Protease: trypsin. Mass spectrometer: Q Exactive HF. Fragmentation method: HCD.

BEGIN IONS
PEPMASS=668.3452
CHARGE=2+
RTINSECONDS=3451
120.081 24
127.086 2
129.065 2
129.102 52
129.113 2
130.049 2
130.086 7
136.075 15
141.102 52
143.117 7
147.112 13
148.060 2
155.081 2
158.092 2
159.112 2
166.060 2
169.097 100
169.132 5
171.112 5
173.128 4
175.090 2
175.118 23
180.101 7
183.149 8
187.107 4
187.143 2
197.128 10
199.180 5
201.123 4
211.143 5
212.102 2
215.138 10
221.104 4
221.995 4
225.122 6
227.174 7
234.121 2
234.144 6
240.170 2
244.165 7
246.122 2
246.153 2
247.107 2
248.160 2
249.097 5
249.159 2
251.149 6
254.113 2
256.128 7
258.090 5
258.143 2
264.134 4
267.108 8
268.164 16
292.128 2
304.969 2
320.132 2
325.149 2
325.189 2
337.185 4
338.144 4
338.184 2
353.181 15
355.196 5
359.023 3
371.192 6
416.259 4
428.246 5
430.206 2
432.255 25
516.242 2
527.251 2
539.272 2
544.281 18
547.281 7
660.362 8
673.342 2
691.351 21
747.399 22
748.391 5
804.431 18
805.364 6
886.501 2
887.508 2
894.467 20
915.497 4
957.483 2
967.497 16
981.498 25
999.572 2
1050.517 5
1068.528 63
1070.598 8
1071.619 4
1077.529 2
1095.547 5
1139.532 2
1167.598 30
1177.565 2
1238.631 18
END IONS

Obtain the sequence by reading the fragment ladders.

Precursor m/z 668.3452 at 2+ works out to 1334.676 Da neutral mass.

Series: y; read from: C-terminus; start: water plus a proton (19.018):
y1 175.118: +156.100 = R
y2 246.153: +71.035 = A
y4 432.255: +186.102 = a gap consistent with S + V
y5 547.281: +115.026 = D
y6 660.362: +113.081 = L/I
y7 747.399: +87.037 = S
y8 894.467: +147.068 = F
y9 981.498: +87.031 = S
y10 1068.528: +87.030 = S
y11 1167.598: +99.070 = V
y12 1238.631: +71.033 = A
MH+ minus the last y ion: 97.05 = P

b ladder (N-terminus first), start = proton (1.007):
b2 169.097: +168.090 = a gap consistent with A + P
b3 268.164: +99.067 = V
b4 355.196: +87.032 = S

So far the sequence reads PAVSSFSLD<186.102>AR, with masses in place of the unread parts. L stands for leucine or isoleucine, which have the same mass.

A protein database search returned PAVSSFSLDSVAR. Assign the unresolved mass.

- SV: calculated 186.100, observed 186.102
Its calculated mass is 1334.683 Da, and the precursor gives 1334.676.

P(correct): 99%
Fragment ions: 120.081: Imm-F, 129.113: Imm-R, 141.102: a2, 143.117: internal AV-CO, 158.092: y1-NH3, 159.112: internal VS-CO, 169.097: b2, 171.112: internal AV, 173.128: internal SL-CO, 175.118: y1, 187.107: internal VS, 201.123: internal SL, 240.170: a3, 246.153: y2, 258.143: internal AVS, 268.164: b3, 337.185: b4-H2O, 355.196: b4, 432.255: y4, 547.281: y5, 660.362: y6, 747.399: y7, 894.467: y8, 981.498: y9, 1050.517: y10-H2O, 1068.528: y10, 1167.598: y11, 1238.631: y12